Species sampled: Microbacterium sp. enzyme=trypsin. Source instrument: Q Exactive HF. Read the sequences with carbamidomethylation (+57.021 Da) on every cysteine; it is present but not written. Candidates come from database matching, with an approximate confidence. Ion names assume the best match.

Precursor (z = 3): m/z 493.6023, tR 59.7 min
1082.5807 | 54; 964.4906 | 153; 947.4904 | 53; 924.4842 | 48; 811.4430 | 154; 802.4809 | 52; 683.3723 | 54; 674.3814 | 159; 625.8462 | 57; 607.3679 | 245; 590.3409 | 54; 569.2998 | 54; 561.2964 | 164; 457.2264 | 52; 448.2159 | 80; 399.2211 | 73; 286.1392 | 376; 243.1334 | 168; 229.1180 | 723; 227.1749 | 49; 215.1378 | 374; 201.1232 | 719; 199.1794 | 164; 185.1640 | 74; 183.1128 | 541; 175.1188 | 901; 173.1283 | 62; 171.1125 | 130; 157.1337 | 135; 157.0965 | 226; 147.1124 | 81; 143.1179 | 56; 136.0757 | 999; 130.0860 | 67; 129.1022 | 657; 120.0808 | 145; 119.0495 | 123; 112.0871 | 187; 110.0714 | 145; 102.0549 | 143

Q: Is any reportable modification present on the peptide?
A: No, none to report.

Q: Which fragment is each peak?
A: {"175.1188": "y1", "607.3679": "y4", "924.4842": "y7", "569.2998": "y10(2+)", "625.8462": "y11(2+)", "683.3723": "y12(2+)", "229.1180": "b2", "399.2211": "b4", "590.3409": "y4-17", "964.4906": "y8-17", "201.1232": "a2", "129.1022": "internal-GV-28", "143.1179": "internal-LG-28", "157.0965": "internal-GV", "171.1125": "internal-LG", "286.1392": "internal-DLG", "112.0871": "immonium R-17", "136.0757": "immonium Y"}

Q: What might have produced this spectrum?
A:
- LDLGVGTTDYLRR (confident, 99%)

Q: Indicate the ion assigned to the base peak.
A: The ion at m/z 136.0757 is immonium Y, corresponding to the immonium ion of tyrosine.

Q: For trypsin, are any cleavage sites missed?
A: 1, on the C-terminal side of R12.

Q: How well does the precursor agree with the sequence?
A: Error in ppm: -2.6 (calculated m/z 493.6036).